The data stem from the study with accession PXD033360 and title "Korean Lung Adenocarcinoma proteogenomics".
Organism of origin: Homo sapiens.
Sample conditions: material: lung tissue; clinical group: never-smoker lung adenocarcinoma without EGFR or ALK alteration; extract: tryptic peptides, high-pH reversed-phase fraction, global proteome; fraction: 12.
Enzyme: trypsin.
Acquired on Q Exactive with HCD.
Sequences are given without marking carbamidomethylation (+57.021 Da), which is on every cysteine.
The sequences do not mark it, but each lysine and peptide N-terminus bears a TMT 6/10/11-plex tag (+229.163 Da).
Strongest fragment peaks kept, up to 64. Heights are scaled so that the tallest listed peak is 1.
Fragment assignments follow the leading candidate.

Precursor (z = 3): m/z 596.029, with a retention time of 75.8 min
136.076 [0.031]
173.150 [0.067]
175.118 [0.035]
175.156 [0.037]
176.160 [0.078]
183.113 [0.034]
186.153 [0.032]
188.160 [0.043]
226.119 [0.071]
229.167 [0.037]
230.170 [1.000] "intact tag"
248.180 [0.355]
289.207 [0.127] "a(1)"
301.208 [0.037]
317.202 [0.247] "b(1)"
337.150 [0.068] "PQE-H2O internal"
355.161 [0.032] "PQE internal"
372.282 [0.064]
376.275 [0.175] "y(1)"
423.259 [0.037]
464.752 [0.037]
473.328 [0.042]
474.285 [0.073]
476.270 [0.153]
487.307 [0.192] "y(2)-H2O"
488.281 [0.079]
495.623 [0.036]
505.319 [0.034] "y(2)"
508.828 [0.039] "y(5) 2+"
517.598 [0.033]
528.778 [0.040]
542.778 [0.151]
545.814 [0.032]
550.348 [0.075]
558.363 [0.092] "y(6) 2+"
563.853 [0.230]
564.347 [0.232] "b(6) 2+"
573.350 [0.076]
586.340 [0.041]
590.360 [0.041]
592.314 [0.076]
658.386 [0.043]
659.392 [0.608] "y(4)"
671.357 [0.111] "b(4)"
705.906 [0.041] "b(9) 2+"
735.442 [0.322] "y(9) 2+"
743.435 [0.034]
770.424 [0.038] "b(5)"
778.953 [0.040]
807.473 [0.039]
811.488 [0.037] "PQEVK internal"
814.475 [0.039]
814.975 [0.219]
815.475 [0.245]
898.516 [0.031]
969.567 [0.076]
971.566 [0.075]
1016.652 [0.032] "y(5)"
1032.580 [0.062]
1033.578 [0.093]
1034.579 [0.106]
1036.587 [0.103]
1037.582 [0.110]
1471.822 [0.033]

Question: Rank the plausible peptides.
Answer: SPQEVKPGEK
Reliability: very high
Also possible: none found

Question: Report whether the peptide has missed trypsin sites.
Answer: No missed cleavages.

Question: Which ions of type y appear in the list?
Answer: y1, y2, y4, y5, y6 and y9.

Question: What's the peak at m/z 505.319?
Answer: The identity of the m/z 505.319 peak is y(2): the last 2 residues (EK), charge 1+.

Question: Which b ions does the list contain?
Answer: b1, b4, b5, b6 and b9.